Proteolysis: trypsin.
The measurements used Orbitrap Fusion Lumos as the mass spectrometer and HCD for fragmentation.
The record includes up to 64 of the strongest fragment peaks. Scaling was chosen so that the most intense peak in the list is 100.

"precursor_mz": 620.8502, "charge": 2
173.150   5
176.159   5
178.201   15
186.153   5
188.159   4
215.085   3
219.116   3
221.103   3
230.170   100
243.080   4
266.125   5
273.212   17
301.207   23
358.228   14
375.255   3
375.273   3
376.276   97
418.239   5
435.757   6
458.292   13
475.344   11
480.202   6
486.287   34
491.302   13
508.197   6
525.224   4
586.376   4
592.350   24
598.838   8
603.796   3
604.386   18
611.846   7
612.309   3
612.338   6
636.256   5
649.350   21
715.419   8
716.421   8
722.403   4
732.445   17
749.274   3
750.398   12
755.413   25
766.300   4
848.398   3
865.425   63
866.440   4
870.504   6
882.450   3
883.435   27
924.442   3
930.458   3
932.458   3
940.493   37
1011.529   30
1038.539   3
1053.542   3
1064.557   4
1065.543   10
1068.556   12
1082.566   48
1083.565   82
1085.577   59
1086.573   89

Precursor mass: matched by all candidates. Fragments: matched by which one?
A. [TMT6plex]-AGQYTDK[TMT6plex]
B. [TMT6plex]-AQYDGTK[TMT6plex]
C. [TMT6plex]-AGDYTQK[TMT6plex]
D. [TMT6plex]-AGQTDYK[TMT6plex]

A, which is [TMT6plex]-AGQYTDK[TMT6plex]. In terms of matched b and y ions, the counts are 11 for A, 4 for B, 5 for C and 7 for D.

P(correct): 99%
Identified fragments: 376.276 = y1 | 491.302 = y2 | 592.350 = y3 | 755.413 = y4 | 940.493 = y6 | 301.207 = b1 | 358.228 = b2 | 486.287 = b3 | 649.350 = b4 | 750.398 = b5 | 865.425 = b6 | 866.440 = y5-NH3 | 848.398 = b6-NH3 | 273.212 = a1 | 458.292 = a3 | 722.403 = a5 | 611.846 = precursor-H2O 2+ | 612.338 = precursor-NH3 2+ | 230.170 = tag ion